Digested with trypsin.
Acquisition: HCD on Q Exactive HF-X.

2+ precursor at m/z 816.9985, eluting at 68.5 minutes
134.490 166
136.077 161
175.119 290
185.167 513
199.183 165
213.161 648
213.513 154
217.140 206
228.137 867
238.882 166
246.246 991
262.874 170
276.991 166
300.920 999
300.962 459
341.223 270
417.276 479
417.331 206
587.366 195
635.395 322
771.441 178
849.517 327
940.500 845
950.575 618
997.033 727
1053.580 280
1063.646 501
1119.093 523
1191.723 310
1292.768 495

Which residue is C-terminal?
Arginine, i.e. R.

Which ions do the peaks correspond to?
136.077 immonium Y | 175.119 y1 | 228.137 b2 | 341.223 b3 | 587.366 y10-18^2 | 635.395 y5 | 849.517 y7 | 950.575 y8 | 1063.646 y9 | 1191.723 y10 | 1292.768 y11

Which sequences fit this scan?
LNLTQLTTLYLALR, probability 99%

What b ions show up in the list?
b2 and b3.